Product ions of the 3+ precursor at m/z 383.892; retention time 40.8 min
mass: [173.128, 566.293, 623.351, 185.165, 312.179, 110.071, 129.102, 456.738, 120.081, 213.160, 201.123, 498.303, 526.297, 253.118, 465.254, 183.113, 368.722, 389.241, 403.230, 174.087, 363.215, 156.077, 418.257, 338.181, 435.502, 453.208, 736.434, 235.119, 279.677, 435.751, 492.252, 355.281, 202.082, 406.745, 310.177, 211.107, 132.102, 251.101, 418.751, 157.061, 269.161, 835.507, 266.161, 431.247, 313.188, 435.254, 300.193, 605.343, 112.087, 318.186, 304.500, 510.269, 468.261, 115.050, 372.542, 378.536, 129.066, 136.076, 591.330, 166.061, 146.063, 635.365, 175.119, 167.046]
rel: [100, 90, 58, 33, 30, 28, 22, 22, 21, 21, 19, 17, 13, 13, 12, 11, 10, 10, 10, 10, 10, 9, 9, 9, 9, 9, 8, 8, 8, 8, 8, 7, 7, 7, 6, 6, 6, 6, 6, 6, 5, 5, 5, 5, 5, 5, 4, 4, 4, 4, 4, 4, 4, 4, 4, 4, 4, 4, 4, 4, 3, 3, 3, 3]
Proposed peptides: {"NSIVLPHKEL": "99%"}
Molecular formula: C52H88N14O15; Calculated mass: 1148.6554 Da; Species: Homo sapiens; Precursor neutral mass: 1148.654 Da; Order taken from the database: N1-S2, K8-E9
Annotation:
110.071 imm. H
132.102 y1
174.087 a2
202.082 b2
300.193 int(SIV)
312.179 y5(2+)
363.215 int(PHK)
368.722 y6(2+)
389.241 y3
418.257 y7(2+)
526.297 y4
605.343 y5-H2O
623.351 y5
736.434 y6
835.507 y7

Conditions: Organisms in this study: Escherichia coli and Homo sapiens. The peptides under study were measured in the absence of a protease digestion step. Peptides were fragmented with HCD and the spectra were recorded on Orbitrap Exploris 480.